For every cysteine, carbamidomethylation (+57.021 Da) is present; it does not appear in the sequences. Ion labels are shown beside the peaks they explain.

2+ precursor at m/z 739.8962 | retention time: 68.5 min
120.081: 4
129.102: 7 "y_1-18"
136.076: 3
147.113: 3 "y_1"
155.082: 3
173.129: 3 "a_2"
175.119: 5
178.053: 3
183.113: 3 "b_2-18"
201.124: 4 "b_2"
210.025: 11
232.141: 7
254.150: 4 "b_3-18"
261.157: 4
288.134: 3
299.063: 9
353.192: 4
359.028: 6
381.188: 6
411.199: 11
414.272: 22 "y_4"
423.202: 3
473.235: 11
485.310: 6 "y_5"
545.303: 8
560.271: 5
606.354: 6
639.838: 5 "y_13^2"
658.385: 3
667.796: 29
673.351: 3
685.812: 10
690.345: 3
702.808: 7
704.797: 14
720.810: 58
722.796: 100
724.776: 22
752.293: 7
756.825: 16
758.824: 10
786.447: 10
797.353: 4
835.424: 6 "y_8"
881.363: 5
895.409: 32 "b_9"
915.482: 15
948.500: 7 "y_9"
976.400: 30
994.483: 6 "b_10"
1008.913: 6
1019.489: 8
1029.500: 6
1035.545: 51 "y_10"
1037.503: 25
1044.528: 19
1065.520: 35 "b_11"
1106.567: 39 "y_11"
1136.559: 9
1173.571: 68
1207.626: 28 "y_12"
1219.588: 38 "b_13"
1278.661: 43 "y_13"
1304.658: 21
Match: VTATASINDVAPGIK with a sodium ion in place of a proton (+21.982 Da); the site is not settled - probable, 90%
Source protein: Uncharacterized protein (CHLRE_05g241950v5, A8I528)
Residues: 80-94
Taxon: Chlamydomonas reinhardtii
Precursor neutral mass: 1477.778 Da

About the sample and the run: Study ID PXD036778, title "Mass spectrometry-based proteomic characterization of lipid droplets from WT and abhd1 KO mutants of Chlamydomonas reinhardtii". This sample is of Chlamydomonas reinhardtii origin. Recorded for this sample: material: isolated lipid droplets; treatment: nitrogen starvation; genotype: abhd1-1 knockout. The proteins were cleaved with trypsin. Note that the instrument was Q Exactive HF.